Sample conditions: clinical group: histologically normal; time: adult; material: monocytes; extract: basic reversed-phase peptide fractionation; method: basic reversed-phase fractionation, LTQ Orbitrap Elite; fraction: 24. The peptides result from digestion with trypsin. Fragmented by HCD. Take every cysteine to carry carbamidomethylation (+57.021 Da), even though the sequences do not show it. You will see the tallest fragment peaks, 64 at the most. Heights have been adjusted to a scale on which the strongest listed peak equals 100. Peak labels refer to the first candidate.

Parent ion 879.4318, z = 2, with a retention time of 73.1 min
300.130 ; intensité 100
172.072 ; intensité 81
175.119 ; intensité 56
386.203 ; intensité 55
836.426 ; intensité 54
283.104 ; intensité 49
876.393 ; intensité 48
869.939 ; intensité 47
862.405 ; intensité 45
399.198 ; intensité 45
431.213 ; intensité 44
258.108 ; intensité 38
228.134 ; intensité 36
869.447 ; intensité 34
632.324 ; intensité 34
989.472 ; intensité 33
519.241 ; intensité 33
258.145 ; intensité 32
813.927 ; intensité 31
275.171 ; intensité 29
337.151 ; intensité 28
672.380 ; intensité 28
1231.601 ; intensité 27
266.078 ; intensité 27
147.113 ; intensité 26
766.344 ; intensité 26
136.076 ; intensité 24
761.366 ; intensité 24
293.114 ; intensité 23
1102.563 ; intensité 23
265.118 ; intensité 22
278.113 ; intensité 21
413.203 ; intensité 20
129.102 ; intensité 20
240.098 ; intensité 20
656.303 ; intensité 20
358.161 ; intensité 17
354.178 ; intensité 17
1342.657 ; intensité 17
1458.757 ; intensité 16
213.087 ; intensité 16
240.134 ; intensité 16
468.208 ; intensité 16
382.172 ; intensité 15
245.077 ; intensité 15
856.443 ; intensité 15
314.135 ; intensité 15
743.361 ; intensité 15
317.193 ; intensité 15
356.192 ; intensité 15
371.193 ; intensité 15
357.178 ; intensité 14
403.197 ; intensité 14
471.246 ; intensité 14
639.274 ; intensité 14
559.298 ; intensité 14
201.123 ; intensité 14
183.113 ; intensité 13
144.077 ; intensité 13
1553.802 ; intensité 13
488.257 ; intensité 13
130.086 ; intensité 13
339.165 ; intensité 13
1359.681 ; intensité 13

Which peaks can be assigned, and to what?
- 129.102: y1-H2O
- 130.086: y1-NH3
- 144.077: a1
- 147.113: y1
- 172.072: b1
- 228.134: int(QV)
- 240.098: int(QE-H2O)
- 245.077: int(DE)
- 258.108: int(QE)
- 258.145: y2-NH3
- 275.171: y2
- 283.104: b2-NH3
- 300.130: b2
- 339.165: int(VQE-H2O)
- 356.192: int(QVQ)
- 357.178: int(VQE)
- 358.161: int(LDE)
- 371.193: int(QEL)
- 382.172: b3-NH3
- 386.203: y3-H2O
- 399.198: b3
- 471.246: int(ELLD)
- 519.241: y4
- 632.324: y5
- 639.274: b5-NH3
- 656.303: b5
- 743.361: y6-H2O
- 761.366: y6
- 876.393: y7
- 989.472: y8
- 1102.563: y9
- 1231.601: y10

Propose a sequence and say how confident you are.
1. [+43.0058]-QQVQELLDELDEQK [99%]

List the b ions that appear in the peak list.
b1, b2, b3 and b5.

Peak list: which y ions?
y1, y2, y4, y5, y6, y7, y8, y9 and y10.

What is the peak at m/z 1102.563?
The peak at m/z 1102.563 is assigned to y9, which represents the last 9 residues (LLDELDEQK), charge 1+.

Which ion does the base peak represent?
m/z 300.130, ion b2, the first 2 residues (QQ), charge 1+.